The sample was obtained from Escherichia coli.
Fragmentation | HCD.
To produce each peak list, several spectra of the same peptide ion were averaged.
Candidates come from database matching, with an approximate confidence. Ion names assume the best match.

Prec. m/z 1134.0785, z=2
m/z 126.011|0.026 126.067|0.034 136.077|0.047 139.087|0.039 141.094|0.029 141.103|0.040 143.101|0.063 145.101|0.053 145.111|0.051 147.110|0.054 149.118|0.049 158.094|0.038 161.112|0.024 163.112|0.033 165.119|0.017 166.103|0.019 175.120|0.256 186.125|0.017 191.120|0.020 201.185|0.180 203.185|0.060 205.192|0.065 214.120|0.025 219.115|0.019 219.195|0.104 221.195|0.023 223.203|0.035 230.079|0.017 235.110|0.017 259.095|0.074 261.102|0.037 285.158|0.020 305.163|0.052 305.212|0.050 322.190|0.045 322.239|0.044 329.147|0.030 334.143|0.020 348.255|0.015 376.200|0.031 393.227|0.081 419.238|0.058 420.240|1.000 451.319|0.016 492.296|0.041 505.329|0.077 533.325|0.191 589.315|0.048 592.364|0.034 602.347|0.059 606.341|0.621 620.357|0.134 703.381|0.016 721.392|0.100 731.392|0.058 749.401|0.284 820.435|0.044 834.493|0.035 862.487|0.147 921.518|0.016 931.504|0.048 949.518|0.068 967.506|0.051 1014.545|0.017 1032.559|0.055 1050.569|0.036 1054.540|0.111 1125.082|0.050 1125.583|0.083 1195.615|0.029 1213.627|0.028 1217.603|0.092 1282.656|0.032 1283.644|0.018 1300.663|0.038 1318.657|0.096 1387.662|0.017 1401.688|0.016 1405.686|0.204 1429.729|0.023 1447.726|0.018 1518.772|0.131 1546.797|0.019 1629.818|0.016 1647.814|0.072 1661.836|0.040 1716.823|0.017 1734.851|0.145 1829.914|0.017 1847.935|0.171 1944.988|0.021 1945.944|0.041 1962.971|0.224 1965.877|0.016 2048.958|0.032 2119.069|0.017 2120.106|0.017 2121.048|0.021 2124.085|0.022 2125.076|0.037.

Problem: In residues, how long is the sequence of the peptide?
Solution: Residue count: 17.

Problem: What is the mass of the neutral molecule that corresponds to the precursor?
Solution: 2266.142 Da, i.e. (m/z − 1.00728) × 2.

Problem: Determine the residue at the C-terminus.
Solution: Arginine (R)

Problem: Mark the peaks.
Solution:
y1+ +R: 175.120
y2+ +F: 322.190
y3+ +A: 393.227
y4+ +V: 492.296
y5+ +N: 606.341
y7+ +VD: 820.435
y8+ +F: 967.506
y9+ +S: 1054.540
y10+ +Y: 1217.603
y11+ +T: 1318.657
y12+ +S: 1405.686
y13+ +L: 1518.772
y14+ +E: 1647.814
y15+ +S: 1734.851
y16+ +L: 1847.935
b1+ +[iTRAQ8plex]-D: 420.240
b2+ +L: 533.325
b3+ +S: 620.357
b4+ +E: 749.401
b5+ +L: 862.487
b6+ +S: 949.518
b7+ +T: 1050.569
b8+ +Y: 1213.627
b9+ +S: 1300.663
b10+ +F: 1447.726
b11+ +V: 1546.797
b12+ +D: 1661.836
y1-NH3+: 158.094
y2-NH3+: 305.163
y3-NH3+: 376.200
y5-NH3+: 589.315
y12-H2O+: 1387.662
y14-H2O+: 1629.818
y15-H2O+: 1716.823
y16-H2O+: 1829.914
b3-H2O+: 602.347
b4-H2O+: 731.392
b6-H2O+: 931.504
b7-H2O+: 1032.559
b8-H2O+: 1195.615
b9-H2O+: 1282.656
b10-H2O+: 1429.729
a2+: 505.329
a3+: 592.364
a5+: 834.493
a6+: 921.518
precursor-H2O++: 1125.082
precursor-NH3++: 1125.583
int(NV-CO): 186.125
int(AF-CO): 191.120
int(NV): 214.120
int(AF): 219.115
int(DN): 230.079
int(SF): 235.110
int(NVA): 285.158
int(VDN): 329.147
imm(Y): 136.077
whole tag: 305.212
b9-H2O+ isotope: 1283.644

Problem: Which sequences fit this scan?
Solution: [iTRAQ8plex]-DLSELSTYSFVDNVAFR (confidence 99%)

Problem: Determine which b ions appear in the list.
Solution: b1, b2, b3, b4, b5, b6, b7, b8, b9, b10, b11 and b12.

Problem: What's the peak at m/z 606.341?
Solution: m/z 606.341 is assigned as y5+, that is, the last 5 residues (NVAFR), charge 1+.